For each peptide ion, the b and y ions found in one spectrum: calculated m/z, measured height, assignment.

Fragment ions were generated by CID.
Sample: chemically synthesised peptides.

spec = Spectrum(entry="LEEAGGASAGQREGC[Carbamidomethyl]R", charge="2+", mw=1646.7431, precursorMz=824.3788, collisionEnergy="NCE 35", MZ=[243.134, 372.177, 392.171, 443.214, 467.220, 510.736, 521.214, 546.254, 574.765, 603.276, 628.294, 638.794, 657.308, 677.315, 703.315, 767.837, 786.363, 805.373, 862.395, 933.432, 971.443, 1020.464, 1127.544, 1256.587, 1313.608, 1473.639], I=[3, 3, 23, 2, 3, 2, 12, 3, 8, 6, 2, 97, 1, 2, 100, 7, 2, 1, 3, 3, 1, 2, 9, 26, 2, 7], annotation=["b2", "b3", "y3", "b4", "y8 2+", "y9 2+", "y4", "y10 2+", "y11 2+", "y12 2+", "b7", "y13 2+", "b14 2+", "y5", "y14 2+", "y15 2+", "b9", "y6", "y7", "y8", "b11", "y9", "b12", "b13", "b14", "b15"])

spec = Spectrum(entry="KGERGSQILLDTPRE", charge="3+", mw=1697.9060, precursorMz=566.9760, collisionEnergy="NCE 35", MZ=[304.162, 365.690, 372.193, 401.214, 422.232, 428.735, 471.267, 478.774, 485.277, 502.262, 528.289, 541.819, 542.803, 599.333, 615.321, 617.289, 649.857, 692.881, 730.373, 743.379, 757.402, 776.434, 785.913, 843.457, 856.464, 956.541, 969.548], I=[1, 2, 9, 15, 2, 49, 44, 2, 96, 58, 14, 51, 41, 63, 3, 93, 10, 3, 100, 7, 2, 13, 78, 31, 20, 3, 9], annotation=["y2", "y6 2+", "b7 2+", "y3", "y7 2+", "b8 2+", "b4", "y8 2+", "b9 2+", "y4", "b5", "b10 2+", "y9 2+", "b11 2+", "b6", "y5", "b12 2+", "y12 2+", "y6", "b7", "y13 2+", "b14 2+", "y14 2+", "y7", "b8", "y8", "b9"])

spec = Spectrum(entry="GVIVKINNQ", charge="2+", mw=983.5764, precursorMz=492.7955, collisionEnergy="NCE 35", MZ=[157.097, 261.119, 270.181, 369.250, 375.162, 414.751, 419.761, 464.285, 610.429, 616.341, 715.410, 724.472, 828.494, 838.515], I=[9, 21, 28, 28, 7, 100, 7, 23, 9, 44, 44, 26, 23, 14], annotation=["b2", "y2", "b3", "b4", "y3", "y7 2+", "b8 2+", "y8 2+", "b6", "y5", "y6", "b7", "y7", "b8"])

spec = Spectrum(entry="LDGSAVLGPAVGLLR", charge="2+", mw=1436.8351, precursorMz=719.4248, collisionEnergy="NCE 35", MZ=[288.203, 444.209, 458.309, 497.824, 543.277, 557.377, 605.369, 628.414, 656.361, 725.467, 782.488, 881.473, 895.572, 980.541, 994.641, 1065.678, 1150.647, 1263.731], I=[1, 3, 11, 1, 19, 4, 2, 5, 33, 32, 100, 2, 57, 8, 14, 4, 2, 2], annotation=["y2", "b5", "y4", "y10 2+", "b6", "y5", "y13 2+", "y6", "b7", "y7", "y8", "b10", "y9", "b11", "y10", "y11", "b13", "b14"])

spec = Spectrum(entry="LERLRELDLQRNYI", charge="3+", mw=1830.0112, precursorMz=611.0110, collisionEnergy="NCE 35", MZ=[334.714, 399.235, 455.777, 513.291, 565.309, 569.833, 582.306, 633.862, 660.357, 693.368, 711.912, 716.899, 806.452, 921.479, 1034.563], I=[7, 14, 4, 100, 4, 6, 6, 6, 3, 11, 3, 6, 56, 6, 3], annotation=["b5 2+", "b3", "b7 2+", "b8 2+", "y4", "b9 2+", "y9 2+", "b10 2+", "y10 2+", "y5", "b11 2+", "y11 2+", "y6", "y7", "y8"])

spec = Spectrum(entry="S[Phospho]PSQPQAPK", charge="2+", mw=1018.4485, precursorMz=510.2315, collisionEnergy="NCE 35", MZ=[244.166, 265.058, 315.203, 334.690, 352.090, 378.206, 426.732, 480.149, 540.314, 668.373, 705.260, 755.405, 776.297], I=[17, 13, 13, 2, 3, 9, 2, 34, 100, 15, 7, 12, 14], annotation=["y2", "b2", "y3", "y6 2+", "b3", "y7 2+", "y8 2+", "b4", "y5", "y6", "b6", "y7", "b7"])

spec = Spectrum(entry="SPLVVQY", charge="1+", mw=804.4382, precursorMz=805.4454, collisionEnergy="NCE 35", MZ=[298.176, 310.140, 397.245, 409.208, 496.313, 508.277, 621.361, 624.372, 718.413], I=[19, 10, 57, 18, 90, 10, 3, 100, 1], annotation=["b3", "y2", "b4", "y3", "b5", "y4", "y5", "b6", "y6"])

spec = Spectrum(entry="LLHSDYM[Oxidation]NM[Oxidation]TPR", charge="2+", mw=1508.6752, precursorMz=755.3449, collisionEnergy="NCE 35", MZ=[272.172, 364.234, 365.182, 373.219, 451.266, 520.255, 566.293, 569.239, 634.298, 642.261, 698.803, 729.357, 781.333, 876.392, 944.396, 990.435, 1059.423, 1137.470, 1146.455, 1238.518, 1283.514], I=[3, 11, 2, 3, 3, 1, 7, 1, 6, 100, 5, 5, 4, 3, 11, 1, 11, 3, 26, 3, 2], annotation=["y2", "b3", "b6 2+", "y3", "b4", "y4", "b5", "b9 2+", "y5", "y10 2+", "y11 2+", "b6", "y6", "b7", "y7", "b8", "y8", "b9", "y9", "b10", "y10"])

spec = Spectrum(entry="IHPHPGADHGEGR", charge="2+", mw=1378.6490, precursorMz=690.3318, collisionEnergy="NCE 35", MZ=[232.140, 251.150, 355.690, 418.204, 485.262, 516.734, 555.263, 565.260, 574.765, 633.790, 639.336, 670.290, 741.327, 825.400, 895.402, 1032.461, 1129.513, 1148.523], I=[5, 12, 7, 1, 8, 2, 47, 100, 4, 6, 1, 3, 1, 37, 50, 4, 42, 4], annotation=["y2", "b2", "b7 2+", "y4", "b4", "y10 2+", "y5", "y11 2+", "b11 2+", "y12 2+", "b6", "y6", "y7", "b8", "y9", "y10", "y11", "b11"])

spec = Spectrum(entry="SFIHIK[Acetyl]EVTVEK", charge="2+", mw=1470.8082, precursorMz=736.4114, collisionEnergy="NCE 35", MZ=[235.108, 276.155, 348.192, 375.224, 449.245, 476.271, 485.251, 498.779, 549.303, 562.819, 575.340, 598.335, 619.361, 663.359, 692.895, 704.383, 768.440, 874.488, 897.483, 987.572, 996.551, 1097.599, 1124.631, 1196.667, 1237.715, 1325.710], I=[5, 7, 2, 8, 1, 19, 31, 1, 4, 100, 16, 32, 45, 2, 10, 22, 13, 73, 17, 66, 25, 16, 49, 10, 8, 23], annotation=["b2", "y2", "b3", "y3", "b7 2+", "y4", "b4", "b8 2+", "b9 2+", "y9 2+", "y5", "b5", "y10 2+", "b11 2+", "y11 2+", "y6", "b6", "y7", "b7", "y8", "b8", "b9", "y9", "b10", "y10", "b11"])

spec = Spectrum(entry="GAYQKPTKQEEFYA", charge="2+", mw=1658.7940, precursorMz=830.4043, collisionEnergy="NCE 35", MZ=[253.118, 292.129, 400.187, 420.188, 437.743, 501.772, 529.229, 548.283, 566.293, 620.814, 630.815, 645.336, 658.272, 704.349, 746.383, 766.375, 786.330, 874.478, 914.425, 1002.537, 1015.473, 1112.526, 1131.579, 1240.621, 1260.622, 1407.690], I=[2, 7, 2, 30, 1, 2, 1, 15, 7, 2, 16, 4, 5, 53, 14, 5, 100, 11, 4, 8, 1, 51, 13, 9, 15, 5], annotation=["y2", "b3", "y3", "b4", "b8 2+", "b9 2+", "y4", "b5", "b10 2+", "y10 2+", "b11 2+", "b6", "y5", "b12 2+", "b7", "y12 2+", "y6", "b8", "y7", "b9", "y8", "y9", "b10", "y10", "b11", "b12"])

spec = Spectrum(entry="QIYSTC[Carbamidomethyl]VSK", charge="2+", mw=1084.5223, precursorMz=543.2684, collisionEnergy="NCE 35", MZ=[234.145, 242.150, 333.213, 405.213, 422.697, 479.239, 493.244, 594.292, 681.324, 844.387, 939.424, 957.471], I=[21, 21, 14, 14, 100, 50, 50, 50, 79, 64, 36, 14], annotation=["y2", "b2", "y3", "b3", "y7 2+", "y8 2+", "y4", "y5", "y6", "y7", "b8", "y8"])